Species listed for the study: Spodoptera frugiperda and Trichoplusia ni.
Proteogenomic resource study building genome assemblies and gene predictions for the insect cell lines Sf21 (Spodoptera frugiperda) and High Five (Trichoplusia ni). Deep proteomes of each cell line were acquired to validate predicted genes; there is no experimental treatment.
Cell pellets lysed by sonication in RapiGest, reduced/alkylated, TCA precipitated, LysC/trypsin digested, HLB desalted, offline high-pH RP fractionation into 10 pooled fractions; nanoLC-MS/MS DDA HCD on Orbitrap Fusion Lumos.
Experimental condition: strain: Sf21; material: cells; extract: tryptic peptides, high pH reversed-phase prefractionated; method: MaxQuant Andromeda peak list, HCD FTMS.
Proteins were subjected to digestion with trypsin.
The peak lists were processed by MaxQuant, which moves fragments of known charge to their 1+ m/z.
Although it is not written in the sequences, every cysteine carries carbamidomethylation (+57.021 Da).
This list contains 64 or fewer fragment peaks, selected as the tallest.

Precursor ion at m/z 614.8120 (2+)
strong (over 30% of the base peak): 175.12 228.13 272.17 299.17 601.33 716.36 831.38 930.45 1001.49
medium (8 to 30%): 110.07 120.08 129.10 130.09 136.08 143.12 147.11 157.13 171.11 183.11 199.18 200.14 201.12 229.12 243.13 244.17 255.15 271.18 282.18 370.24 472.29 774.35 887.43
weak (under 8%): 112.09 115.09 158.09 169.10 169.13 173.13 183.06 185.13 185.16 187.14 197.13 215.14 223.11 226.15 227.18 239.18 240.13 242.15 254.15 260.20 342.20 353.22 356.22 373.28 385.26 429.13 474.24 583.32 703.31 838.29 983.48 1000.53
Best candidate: GGLAVDDESIPR, 0.99
Modified residues: none | Monoisotopic mass: 1227.6095 Da | Precursor error: -0.1 ppm | Explained intensity: 68% | Backbone bonds with an ion: 9 of 11 | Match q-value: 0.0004 | Order not shown by the fragments: G1-L3
Assigned peaks: 112.09 = immonium R-NH3 | 143.12 = internal-GL-CO | 157.13 = internal-LA-CO | 158.09 = y1-NH3 | 171.11 = internal-GL | 173.13 = internal-SI-CO | 175.12 = y1 | 183.11 = internal-SI-H2O | 185.13 = internal-LA | 200.14 = a3 | 201.12 = internal-SI | 228.13 = b3 | 242.15 = internal-GLA | 255.15 = y2-NH3 | 271.18 = a4 | 272.17 = y2 | 299.17 = b4 | 385.26 = y3 | 472.29 = y4 | 583.32 = y5-H2O | 601.33 = y5 | 716.36 = y6 | 831.38 = y7 | 930.45 = y8 | 983.48 = y9-H2O | 1001.49 = y9